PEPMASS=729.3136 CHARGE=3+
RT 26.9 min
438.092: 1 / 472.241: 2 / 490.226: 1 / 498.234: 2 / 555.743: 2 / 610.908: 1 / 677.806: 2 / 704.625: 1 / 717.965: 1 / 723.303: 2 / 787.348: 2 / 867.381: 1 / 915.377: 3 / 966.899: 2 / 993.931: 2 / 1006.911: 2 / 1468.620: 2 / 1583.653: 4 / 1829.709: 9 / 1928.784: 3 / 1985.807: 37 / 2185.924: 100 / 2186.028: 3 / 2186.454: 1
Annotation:
472.24 → b5
498.23 → y8 2+
555.74 → y9 2+
723.30 → parent-H2O 3+
787.35 → y6
915.38 → y15 2+
1468.62 → y12
1583.65 → y13
1829.71 → y15
1928.78 → y16
1985.81 → y17
2185.92 → parent
Peptide candidates:
  SLGVDMDDKDDAHY[Phospho]AVQAR - firm, 99%
Modified residues: phosphorylation on Y14 | Theoretical neutral mass: 2184.9147 Da | Precursor mass error: +1.9 ppm | Bond coverage: 9 of 18 | Order not shown by the fragments: S1-L2, D8-D10, A12-H13, Y14-R19

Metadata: The sample under study is from Homo sapiens. Conditions of this sample: strain: HEK293T; material: cell lysate; extract: TiO2 phosphopeptide enrichment. The digesting enzyme was trypsin.